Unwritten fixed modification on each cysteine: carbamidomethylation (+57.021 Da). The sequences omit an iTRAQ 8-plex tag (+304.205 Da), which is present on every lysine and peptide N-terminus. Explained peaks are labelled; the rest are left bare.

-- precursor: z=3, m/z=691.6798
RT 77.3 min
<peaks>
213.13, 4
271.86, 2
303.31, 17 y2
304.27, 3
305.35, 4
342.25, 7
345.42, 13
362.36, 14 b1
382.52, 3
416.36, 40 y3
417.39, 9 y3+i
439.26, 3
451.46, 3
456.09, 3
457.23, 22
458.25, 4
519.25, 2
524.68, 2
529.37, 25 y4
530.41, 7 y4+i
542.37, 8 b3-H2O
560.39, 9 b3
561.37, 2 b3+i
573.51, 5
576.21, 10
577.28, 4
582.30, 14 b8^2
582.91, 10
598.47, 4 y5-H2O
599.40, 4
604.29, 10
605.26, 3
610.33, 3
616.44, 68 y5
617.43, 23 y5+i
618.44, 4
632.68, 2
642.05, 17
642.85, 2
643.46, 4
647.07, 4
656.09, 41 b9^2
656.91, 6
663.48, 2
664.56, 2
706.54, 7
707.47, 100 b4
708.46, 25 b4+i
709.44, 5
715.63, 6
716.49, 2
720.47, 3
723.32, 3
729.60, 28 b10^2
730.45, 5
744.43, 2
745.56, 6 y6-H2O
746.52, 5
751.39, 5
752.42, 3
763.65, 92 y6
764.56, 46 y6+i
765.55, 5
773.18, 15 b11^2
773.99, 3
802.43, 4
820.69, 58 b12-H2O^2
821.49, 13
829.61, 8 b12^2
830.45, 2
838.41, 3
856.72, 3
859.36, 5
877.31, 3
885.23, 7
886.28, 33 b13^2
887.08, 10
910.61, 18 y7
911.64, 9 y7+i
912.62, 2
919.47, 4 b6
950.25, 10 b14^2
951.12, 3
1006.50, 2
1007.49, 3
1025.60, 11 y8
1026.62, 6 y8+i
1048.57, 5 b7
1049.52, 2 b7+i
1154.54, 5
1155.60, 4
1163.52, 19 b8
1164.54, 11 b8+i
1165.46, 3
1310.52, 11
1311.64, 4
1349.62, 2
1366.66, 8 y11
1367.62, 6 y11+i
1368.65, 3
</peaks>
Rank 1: GPTM(+15.99)PDEDFFSLIQR (99%)
Mods: oxidation on M4; Formula: C85[13C]7H141N22[15N]O29S; Monoisotopic mass: 2072.0191 Da; Error: -0.8 ppm; Bonds covered: 12 of 14; Protein: G-protein-signaling modulator 1 (Gpsm1, Q9R080); Protein positions: 623-637; Order not shown by the fragments: P2-T3, P5-D6

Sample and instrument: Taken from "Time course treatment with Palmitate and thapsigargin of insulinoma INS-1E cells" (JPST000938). This sample is of Rattus rattus origin. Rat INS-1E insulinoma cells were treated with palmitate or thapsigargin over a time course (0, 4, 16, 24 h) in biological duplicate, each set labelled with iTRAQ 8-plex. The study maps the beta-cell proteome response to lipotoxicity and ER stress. Experimental condition: material: INS-1E insulinoma cells; strain: INS-1E. Protein digestion was performed with trypsin. Data were collected with CID fragmentation on LTQ Orbitrap Velos. Fragment m/z values are accurate only to about 0.5.